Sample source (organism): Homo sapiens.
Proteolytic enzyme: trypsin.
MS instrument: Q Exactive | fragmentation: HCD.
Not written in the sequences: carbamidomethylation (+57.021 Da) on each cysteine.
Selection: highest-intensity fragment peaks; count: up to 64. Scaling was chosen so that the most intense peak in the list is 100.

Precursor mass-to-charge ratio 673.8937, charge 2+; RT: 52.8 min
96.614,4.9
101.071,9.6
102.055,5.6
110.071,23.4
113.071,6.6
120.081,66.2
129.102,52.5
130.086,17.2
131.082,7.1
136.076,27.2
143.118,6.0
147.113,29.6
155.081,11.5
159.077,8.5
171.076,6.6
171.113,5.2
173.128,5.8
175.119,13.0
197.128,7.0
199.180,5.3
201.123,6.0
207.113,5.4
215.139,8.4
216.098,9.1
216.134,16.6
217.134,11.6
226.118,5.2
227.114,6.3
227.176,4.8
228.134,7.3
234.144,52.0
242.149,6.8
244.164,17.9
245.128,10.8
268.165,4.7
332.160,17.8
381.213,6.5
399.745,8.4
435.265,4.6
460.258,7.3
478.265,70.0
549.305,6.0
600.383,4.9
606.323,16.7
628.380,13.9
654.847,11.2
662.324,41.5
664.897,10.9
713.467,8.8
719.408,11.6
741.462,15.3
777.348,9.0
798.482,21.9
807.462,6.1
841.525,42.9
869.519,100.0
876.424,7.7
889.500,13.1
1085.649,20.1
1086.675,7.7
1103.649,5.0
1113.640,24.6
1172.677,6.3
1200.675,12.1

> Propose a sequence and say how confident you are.
SRTIGIIGAPFSK
Reliability: 0.99

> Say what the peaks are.
147.113 y1 +K, 234.144 y2 +S, 381.213 y3 +F, 478.265 y4 +P, 549.305 y5 +A, 606.323 y6 +G, 719.408 y7 +I, 1103.649 y11, 628.380 b6, 741.462 b7 +I, 798.482 b8 +G, 399.745 b8++, 869.519 b9 +A, 435.265 b9++, 1113.640 b11 +PF, 1200.675 b12 +S, 129.102 y1-H2O, 130.086 y1-NH3, 216.134 y2-H2O, 460.258 y4-H2O, 227.114 b2-NH3, 600.383 a6, 713.467 a7, 841.525 a9, 1085.649 a11, 1172.677 a12, 143.118 internal IG-CO, 171.113 internal IG, 197.128 internal TI-H2O, 199.180 internal II-CO, 215.139 internal TI, 217.134 internal PF-CO, 226.118 internal GAP, 227.176 internal II, 242.149 internal IGA, 245.128 internal PF, 332.160 internal PFS, 120.081 Imm-F

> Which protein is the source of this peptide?
Arginase-1 (ARG1, P05089), residues 5 to 17.

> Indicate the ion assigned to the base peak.
m/z 869.519 is identified as b9, representing the first 9 residues (SRTIGIIGA), charge 1+.

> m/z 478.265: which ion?
m/z 478.265, ion y4, the last 4 residues (PFSK), charge 1+.

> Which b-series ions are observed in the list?
b6, b7, b8, b9, b11 and b12.